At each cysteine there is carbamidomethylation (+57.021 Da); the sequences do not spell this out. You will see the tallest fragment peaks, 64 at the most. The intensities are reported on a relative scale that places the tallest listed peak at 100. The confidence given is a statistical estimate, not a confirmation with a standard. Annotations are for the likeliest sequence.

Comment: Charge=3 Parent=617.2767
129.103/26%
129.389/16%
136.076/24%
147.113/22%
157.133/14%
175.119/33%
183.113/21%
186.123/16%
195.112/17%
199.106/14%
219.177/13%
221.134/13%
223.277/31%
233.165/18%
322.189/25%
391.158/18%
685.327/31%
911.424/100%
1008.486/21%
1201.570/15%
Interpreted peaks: 175.119: y1, 322.189: y2, 685.327: y5, 911.424: y7, 1008.486: y8, 195.112: internal-PP, 136.076: immonium Y
Matches:
- VANGDGPCAPPEYAEFR | 0.90
Theoretical neutral mass: 1848.8101 Da
Error: -1.0 ppm
Cleavages seen: 5 of 16
Protein: Protein phosphatase 2C homolog 2 (SMACR_06516, A0A8S8ZGC1)
Residues: 312-328
Species: Sordaria macrospora
Residues whose order the peaks leave open: V1-A9, P11-E12, Y13-E15

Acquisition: The sample is from Sordaria macrospora. Sample details: material: mycelium, biotin affinity-enriched proteins; medium: Biomalt maize medium. Proteolysis: trypsin. MS instrument: Q Exactive HF. Peaks come from MaxQuant's processed lists, in which most multiply charged fragments are given as 1+.